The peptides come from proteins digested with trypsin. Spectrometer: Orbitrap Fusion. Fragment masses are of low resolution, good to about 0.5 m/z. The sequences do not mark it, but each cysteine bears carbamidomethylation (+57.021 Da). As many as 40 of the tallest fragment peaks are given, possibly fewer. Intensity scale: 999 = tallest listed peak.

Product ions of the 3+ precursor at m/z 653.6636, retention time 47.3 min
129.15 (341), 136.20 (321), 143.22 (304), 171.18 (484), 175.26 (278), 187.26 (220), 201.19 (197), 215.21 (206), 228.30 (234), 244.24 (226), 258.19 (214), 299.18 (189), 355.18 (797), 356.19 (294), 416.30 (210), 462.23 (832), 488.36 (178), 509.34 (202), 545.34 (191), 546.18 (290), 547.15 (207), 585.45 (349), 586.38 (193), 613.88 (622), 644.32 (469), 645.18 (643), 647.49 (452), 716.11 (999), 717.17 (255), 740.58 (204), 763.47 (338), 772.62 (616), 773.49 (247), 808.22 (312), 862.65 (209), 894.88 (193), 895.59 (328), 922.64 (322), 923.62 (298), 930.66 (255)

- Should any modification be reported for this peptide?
  Yes. Mods: oxidation on M14.

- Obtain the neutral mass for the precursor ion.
  1957.969 Da. Working: subtract the proton mass 1.00728 from the m/z, then multiply by 3.

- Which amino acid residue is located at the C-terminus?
  Arginine, R.

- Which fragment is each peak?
  175.26  y1 +R
488.36  y4 +LAE
585.45  y10++
613.88  y11++ +G
716.11  y13++ +GF
808.22  y15++ +AL
894.88  y17++ +SS
930.66  y18++ +A
171.18  b2 +VA
258.19  b3 +S
416.30  b5 +SA
143.22  a2
772.62  y6 or y14++

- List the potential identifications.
  VASSALGFGPQTAM(ox)HLAER
Probability: 99%

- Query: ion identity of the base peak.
  The peak at m/z 716.11 is the ion y13++, which here means the last 13 residues (GFGPQTAMHLAER), charge 2+.

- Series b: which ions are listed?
  b2, b3 and b5.

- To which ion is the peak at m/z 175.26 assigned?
  m/z 175.26: y1, the last residue (R), charge 1+.